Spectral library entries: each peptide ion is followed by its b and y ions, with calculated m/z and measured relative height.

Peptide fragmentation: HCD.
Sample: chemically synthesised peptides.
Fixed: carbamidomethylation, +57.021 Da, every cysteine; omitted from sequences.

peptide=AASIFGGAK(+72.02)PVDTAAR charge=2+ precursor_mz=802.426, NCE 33
-----
143.081:10 "b2"
175.119:11 "y1"
230.114:29 "b3"
246.156:3 "y2"
317.193:3 "y3"
343.198:7 "b4"
418.241:32 "y4"
465.256:2 "y8(2+)"
490.266:1 "b5"
529.285:2 "y10(2+)"
533.268:12 "y5"
593.809:1 "b12(2+)"
604.309:2 "b7"
631.330:2 "y12(2+)"
632.336:3 "y6"
675.346:1 "b8"
715.370:1 "b15(2+)"
729.389:100 "y7"
731.388:5 "y14(2+)"
875.462:1 "b9"
929.505:30 "y8"
1000.542:13 "y9"
1057.564:31 "y10"
1114.585:99 "y11"
1261.654:76 "y12"
1374.738:3 "y13"
1461.770:2 "y14"
-----

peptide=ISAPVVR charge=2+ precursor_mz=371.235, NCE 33
-----
175.119:17 "y1"
201.123:9 "b2"
235.658:21 "y4(2+)"
274.187:7 "y2"
373.256:12 "y3"
470.309:51 "y4"
541.346:38 "y5"
628.378:100 "y6"
-----

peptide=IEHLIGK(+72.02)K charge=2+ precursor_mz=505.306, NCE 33
-----
147.113:11 "y1"
243.134:7 "b2"
347.229:9 "y2"
380.193:45 "b3"
384.242:100 "y6(2+)"
404.250:40 "y3"
448.764:14 "y7(2+)"
493.277:15 "b4"
517.334:60 "y4"
606.361:7 "b5"
630.419:49 "y5"
663.382:2 "b6"
767.477:31 "y6"
863.499:3 "b7"
896.520:12 "y7"
-----

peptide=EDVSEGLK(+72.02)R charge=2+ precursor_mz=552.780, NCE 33
-----
175.119:64 "y1"
245.077:39 "b2"
273.174:8 "y4(2+)"
344.145:3 "b3"
375.235:17 "y2"
488.319:7 "y3"
545.341:78 "y4"
674.383:39 "y5"
761.415:100 "y6"
860.484:23 "y7"
975.511:7 "y8"
-----

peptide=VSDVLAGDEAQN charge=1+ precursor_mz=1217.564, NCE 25
-----
187.108:2 "b2"
261.119:37 "y2"
302.135:23 "b3"
332.156:13 "y3"
401.203:34 "b4"
461.199:12 "y4"
514.287:47 "b5"
576.226:7 "y5"
585.324:66 "b6"
633.247:64 "y6"
642.346:26 "b7"
704.285:100 "y7"
757.373:59 "b8"
817.369:61 "y8"
886.415:91 "b9"
916.437:9 "y9"
957.452:98 "b10"
1031.464:5 "y10"
1085.511:57 "b11"
-----

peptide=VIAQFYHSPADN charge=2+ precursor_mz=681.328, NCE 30
-----
133.061:28 "y1"
213.160:100 "b2"
248.088:18 "y2"
284.197:18 "b3"
319.125:2 "y3"
412.255:7 "b4"
416.178:29 "y4"
503.210:19 "y5"
539.733:1 "y9(2+)"
559.324:3 "b5"
575.252:2 "y10(2+)"
615.301:2 "b11(2+)"
640.269:21 "y6"
722.387:2 "b6"
803.332:18 "y7"
859.446:7 "b7"
946.478:11 "b8"
950.400:27 "y8"
1078.459:10 "y9"
1149.496:68 "y10"
1229.595:7 "b11"
1262.580:6 "y11"
-----

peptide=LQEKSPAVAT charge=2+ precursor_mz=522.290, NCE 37
-----
120.066:100 "y1"
191.103:69 "y2"
242.150:49 "b2"
290.171:2 "y3"
342.190:11 "b6(2+)"
371.193:18 "b3"
377.708:12 "b7(2+)"
427.243:4 "b8(2+)"
458.261:9 "y5"
499.287:15 "b4"
545.293:3 "y6"
586.320:34 "b5"
673.388:3 "y7"
683.372:14 "b6"
754.409:85 "b7"
802.430:8 "y8"
853.478:29 "b8"
924.515:4 "b9"
-----

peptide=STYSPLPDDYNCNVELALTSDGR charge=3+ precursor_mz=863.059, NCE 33
-----
175.119:60 "y1"
189.087:29 "b2"
232.140:66 "y2"
347.167:16 "y3"
352.150:13 "b3"
434.199:36 "y4"
439.182:21 "b4"
535.247:75 "y5"
536.235:21 "b5"
648.331:81 "y6"
649.319:42 "b6"
719.368:95 "y7"
832.452:60 "y8"
961.495:100 "y9"
1060.563:20 "y10"
1174.606:17 "y11"
1334.637:12 "y12"
-----

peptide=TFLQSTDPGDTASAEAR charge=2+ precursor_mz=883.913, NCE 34
-----
175.119:14 "y1"
246.156:10 "y2"
249.123:35 "b2"
362.207:7 "b3"
375.199:2 "y3"
446.236:2 "y4"
487.731:4 "y10(2+)"
490.266:2 "b4"
533.268:3 "y5"
604.305:3 "y6"
705.353:14 "y7"
820.380:6 "y8"
877.401:5 "y9"
974.454:100 "y10"
1089.481:11 "y11"
1190.528:9 "y12"
1277.560:20 "y13"
1405.619:7 "y14"
1518.703:2 "y15"
-----

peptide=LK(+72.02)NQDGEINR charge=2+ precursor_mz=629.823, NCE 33
-----
175.119:34 "y1"
289.162:13 "y2"
314.207:33 "b2"
402.246:10 "y3"
428.250:6 "b3"
573.281:6 "y9(2+)"
588.310:35 "y5"
703.337:25 "y6"
831.396:23 "y7"
945.438:100 "y8"
1145.555:8 "y9"
-----

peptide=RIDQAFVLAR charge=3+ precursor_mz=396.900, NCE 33
-----
175.119:69 "y1"
180.124:2 "y3(2+)"
229.658:1 "y4(2+)"
246.156:28 "y2"
257.143:5 "b4(2+)"
270.192:6 "b2"
292.661:2 "b5(2+)"
359.240:100 "y3"
385.219:76 "b3"
458.309:98 "y4"
513.278:89 "b4"
584.315:79 "b5"
605.377:50 "y5"
676.414:7 "y6"
731.383:26 "b6"
830.452:2 "b7"
-----